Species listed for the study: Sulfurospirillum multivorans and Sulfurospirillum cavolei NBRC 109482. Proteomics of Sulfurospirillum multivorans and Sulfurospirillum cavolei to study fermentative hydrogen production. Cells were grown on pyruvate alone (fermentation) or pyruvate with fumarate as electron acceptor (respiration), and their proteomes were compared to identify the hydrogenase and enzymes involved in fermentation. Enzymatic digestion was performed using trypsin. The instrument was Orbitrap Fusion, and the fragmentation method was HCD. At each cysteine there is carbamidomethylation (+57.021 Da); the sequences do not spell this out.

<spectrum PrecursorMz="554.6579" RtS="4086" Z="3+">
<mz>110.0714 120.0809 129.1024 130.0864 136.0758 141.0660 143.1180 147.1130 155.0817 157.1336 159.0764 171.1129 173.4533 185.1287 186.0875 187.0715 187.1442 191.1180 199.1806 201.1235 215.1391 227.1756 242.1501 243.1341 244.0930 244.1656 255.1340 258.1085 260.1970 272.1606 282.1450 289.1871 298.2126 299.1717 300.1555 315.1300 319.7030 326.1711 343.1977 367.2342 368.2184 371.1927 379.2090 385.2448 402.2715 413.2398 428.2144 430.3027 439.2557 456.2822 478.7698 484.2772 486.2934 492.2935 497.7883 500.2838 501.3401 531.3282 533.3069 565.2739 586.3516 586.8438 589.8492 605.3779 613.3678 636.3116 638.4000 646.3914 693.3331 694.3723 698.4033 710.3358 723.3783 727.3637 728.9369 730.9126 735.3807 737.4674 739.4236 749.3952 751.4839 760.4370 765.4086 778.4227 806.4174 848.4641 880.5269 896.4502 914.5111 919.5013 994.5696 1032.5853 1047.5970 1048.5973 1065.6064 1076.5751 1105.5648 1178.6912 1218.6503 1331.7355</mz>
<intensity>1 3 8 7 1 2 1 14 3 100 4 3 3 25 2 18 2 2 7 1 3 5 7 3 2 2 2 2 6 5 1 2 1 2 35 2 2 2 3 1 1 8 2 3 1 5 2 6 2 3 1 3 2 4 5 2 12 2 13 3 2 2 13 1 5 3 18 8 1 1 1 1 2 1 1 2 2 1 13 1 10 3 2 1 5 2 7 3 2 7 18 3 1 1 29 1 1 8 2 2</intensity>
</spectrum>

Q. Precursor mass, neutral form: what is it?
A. 1660.952 Da, calculated as (m/z − 1.00728) × 3.

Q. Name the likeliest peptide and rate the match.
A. AIGELLANELHAGLIK, 99%

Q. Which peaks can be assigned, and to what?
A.
157.13  a2
300.16  int. IGE
1065.61  y10
185.13  b2
994.57  y9
638.40  y6
187.07  int. GE
147.11  y1
739.42  y14++
589.85  y11++
533.31  y10++
501.34  y5
751.48  y7
646.39  y12++
1178.69  y11
129.10  y1-H2O
371.19  b4
880.53  y8
199.18  int. LL-CO
242.15  b3
130.09  y1-NH3
430.30  y4
260.20  y2
497.79  y9++
413.24  int. IGEL
227.18  int. LL
159.08  int. GE-CO
215.14  int. EL-CO
243.13  int. EL
484.28  b5
343.20  a4
456.28  a5
171.11  int. IG
187.14  y3++
379.21  int. LHAG
730.91  y14-NH3++
186.09  int. AN
315.13  int. ANE
428.21  int. LANE
319.70  y6++
765.41  b8-NH3
244.09  int. NE
299.17  int. LAN
143.12  int. IG-CO
1048.60  y10-H2O 13C
1047.60  y10-H2O
298.21  int. LLA
282.15  int. IGE-H2O
110.07  imm(H)